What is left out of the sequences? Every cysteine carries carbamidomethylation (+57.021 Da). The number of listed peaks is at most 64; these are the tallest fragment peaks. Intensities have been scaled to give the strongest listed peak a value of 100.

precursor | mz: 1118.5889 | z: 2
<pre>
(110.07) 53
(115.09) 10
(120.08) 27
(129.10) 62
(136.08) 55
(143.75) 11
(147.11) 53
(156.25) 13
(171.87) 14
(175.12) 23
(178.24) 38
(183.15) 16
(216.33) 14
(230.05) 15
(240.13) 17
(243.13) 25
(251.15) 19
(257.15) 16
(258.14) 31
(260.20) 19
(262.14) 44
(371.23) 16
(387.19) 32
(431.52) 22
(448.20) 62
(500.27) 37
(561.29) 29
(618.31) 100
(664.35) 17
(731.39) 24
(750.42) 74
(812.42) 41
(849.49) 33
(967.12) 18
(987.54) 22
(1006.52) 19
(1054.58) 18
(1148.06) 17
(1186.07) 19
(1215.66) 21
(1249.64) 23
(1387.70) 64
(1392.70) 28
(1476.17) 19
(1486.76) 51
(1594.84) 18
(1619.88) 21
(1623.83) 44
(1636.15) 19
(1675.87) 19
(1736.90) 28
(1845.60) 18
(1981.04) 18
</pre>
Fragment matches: 618.31 is y(6), 750.42 is b(7), 1387.70 is y(13), 448.20 is y(4), 129.10 is y(1)-H2O, 147.11 is y(1), 110.07 is imm. H, 1486.76 is y(14), 262.14 is y(2), 1623.83 is y(15), 812.42 is y(15) 2+, 500.27 is b(5), 849.49 is b(8), 387.19 is int. ETGV, 258.14 is int. TGV, 561.29 is y(5), 1392.70 is b(13), 1736.90 is y(16), 243.13 is b(2), 731.39 is y(7), 1249.64 is b(12), 987.54 is y(9), 1215.66 is y(11), 251.15 is int. IH, 1675.87 is b(16), 240.13 is int. TGV-H2O, 371.23 is int. TGVI, 257.15 is int. E[+14.0157]L
Best match: IETGVIHVGDEVE[+14.0157]LLGLGEDK (probable)
Modified residues: methylation on E13; Bond coverage: 14 of 20; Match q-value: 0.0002; Neutral mass: 2235.163 Da

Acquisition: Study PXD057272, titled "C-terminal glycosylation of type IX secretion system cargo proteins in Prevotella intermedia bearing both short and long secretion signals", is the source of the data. Origin (species): Prevotella intermedia ATCC 25611 = DSM 20706. Protein digestion was performed with trypsin. The instrument used was Orbitrap Fusion Lumos.